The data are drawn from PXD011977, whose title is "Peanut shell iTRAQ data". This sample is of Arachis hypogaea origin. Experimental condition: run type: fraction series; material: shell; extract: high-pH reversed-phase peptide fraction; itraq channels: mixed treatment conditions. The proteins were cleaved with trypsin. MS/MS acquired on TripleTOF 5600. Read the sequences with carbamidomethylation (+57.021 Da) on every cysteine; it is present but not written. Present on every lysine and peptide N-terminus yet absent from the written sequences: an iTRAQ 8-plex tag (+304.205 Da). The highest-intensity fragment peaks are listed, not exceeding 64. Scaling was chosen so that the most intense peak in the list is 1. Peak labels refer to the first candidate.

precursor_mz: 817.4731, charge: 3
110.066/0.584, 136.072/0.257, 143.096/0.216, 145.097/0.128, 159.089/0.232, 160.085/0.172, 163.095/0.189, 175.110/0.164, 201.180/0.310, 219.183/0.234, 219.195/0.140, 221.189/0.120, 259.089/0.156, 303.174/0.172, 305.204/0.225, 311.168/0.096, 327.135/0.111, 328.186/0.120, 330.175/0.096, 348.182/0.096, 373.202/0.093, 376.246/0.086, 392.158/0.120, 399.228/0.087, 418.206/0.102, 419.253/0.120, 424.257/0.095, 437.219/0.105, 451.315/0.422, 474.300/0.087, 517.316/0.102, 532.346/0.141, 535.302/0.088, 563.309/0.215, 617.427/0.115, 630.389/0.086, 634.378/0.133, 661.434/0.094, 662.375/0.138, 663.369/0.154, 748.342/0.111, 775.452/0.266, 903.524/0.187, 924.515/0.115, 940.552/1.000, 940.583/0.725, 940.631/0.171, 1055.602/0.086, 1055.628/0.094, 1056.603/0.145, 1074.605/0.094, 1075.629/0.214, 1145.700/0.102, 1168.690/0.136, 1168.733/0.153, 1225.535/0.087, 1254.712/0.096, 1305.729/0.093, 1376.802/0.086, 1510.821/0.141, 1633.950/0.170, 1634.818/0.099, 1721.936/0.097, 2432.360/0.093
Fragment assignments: none made
Peptide call: no peptide assigned